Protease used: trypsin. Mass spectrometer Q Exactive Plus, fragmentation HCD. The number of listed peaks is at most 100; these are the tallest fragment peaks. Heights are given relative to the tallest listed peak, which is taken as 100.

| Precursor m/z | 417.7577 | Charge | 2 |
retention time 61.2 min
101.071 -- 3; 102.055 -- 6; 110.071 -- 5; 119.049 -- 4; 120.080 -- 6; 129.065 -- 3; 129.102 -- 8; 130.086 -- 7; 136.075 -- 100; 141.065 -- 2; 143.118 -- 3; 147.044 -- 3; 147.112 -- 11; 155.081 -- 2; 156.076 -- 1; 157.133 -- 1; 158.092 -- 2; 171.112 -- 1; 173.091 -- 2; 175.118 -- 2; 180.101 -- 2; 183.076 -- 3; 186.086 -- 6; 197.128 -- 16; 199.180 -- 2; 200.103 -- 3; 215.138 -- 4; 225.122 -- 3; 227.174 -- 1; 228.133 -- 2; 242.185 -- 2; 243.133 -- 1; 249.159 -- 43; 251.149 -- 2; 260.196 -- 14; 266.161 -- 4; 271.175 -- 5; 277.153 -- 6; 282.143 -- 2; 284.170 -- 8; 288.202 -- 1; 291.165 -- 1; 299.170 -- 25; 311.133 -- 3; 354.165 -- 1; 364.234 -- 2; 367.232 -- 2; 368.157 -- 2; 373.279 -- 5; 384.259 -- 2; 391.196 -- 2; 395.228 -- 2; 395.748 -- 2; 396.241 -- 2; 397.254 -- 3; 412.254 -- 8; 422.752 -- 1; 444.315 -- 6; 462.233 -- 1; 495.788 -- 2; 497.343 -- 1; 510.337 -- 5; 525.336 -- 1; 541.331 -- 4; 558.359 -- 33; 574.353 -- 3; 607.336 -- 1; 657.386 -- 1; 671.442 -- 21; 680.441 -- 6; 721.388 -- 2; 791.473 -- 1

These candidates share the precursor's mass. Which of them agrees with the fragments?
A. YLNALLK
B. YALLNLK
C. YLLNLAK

A. Matching the b and y ions to the spectrum gives 9 for A, 3 for B and 4 for C.

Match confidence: 0.99
Fragment matches: 147.11 is y1; 260.20 is y2; 373.28 is y3; 444.32 is y4; 558.36 is y5; 671.44 is y6; 277.15 is b2; 391.20 is b3; 462.23 is b4; 129.10 is y1-H2O; 130.09 is y1-NH3; 242.19 is y2-H2O; 541.33 is y5-NH3; 249.16 is a2; 158.09 is int NA-CO; 186.09 is int NA; 199.18 is int LL-CO; 227.17 is int LL; 228.13 is int LN; 299.17 is int LNA; 412.25 is int LNAL; 136.08 is imm. Y